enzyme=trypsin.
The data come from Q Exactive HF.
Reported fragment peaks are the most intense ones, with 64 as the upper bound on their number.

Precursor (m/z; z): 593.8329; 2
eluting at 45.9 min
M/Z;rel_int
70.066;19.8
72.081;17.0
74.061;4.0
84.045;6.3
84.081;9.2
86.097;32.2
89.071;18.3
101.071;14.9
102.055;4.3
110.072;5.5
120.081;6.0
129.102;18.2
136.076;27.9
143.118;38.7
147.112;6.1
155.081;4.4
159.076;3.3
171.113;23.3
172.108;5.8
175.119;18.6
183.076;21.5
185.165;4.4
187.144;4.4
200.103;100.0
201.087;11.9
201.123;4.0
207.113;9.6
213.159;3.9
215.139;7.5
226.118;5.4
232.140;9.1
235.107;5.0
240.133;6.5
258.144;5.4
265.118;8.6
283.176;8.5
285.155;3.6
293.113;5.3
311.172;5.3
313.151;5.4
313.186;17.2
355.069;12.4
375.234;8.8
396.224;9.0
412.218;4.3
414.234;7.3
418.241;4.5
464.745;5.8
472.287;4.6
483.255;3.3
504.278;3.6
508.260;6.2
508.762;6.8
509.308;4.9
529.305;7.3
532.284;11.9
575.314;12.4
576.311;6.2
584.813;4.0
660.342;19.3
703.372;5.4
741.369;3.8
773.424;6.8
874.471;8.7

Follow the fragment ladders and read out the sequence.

Taking the precursor at m/z 593.8329 with its charge of 2+, we get a neutral mass of 1185.651 Da.

From the C-terminus, the y series, with water plus one proton (19.018) as its origin:
y1 175.119: +156.101 = R
y2 232.140: +57.021 = G
y4 418.241: +186.101 = a gap, perhaps S + V
y5 532.284: +114.043 = N
y6 660.342: +128.058 = Q
y7 773.424: +113.082 = L/I
y8 874.471: +101.047 = T
MH+ - last y ion: 312.19 = maybe R + R

Start at 1.007 (a proton) and follow the b series from the N-terminus:
b2 200.103: +199.096 = a gap, perhaps A + Q
b3 313.186: +113.083 = L/I
b4 414.234: +101.048 = T

The steps fix [199.096]LTLQN[186.101]GR, where a mass stands for residues that they leave open. L stands for leucine or isoleucine, which have the same mass.

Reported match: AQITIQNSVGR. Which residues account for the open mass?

199.096 = AQ (calculated 199.096)
186.101 = SV (calculated 186.100)
Whole peptide: calculated 1185.647 Da, measured 1185.651.

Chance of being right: 99%
Matched peaks: 200.103 [b2], 86.097 [imm(L/I)], 183.076 [b2-NH3], 660.342 [y6], 175.119 [y1], 313.186 [b3], 72.081 [imm(V)], 101.071 [imm(Q)], 532.284 [y5], 232.140 [y2], 396.224 [b4-H2O], 874.471 [y8], 215.139 [int. IT], 414.234 [b4], 773.424 [y7], 84.045 [imm(Q-NH3)], 172.108 [a2], 509.308 [b5-H2O], 418.241 [y4], 187.144 [int. IT-CO], 74.061 [imm(T)]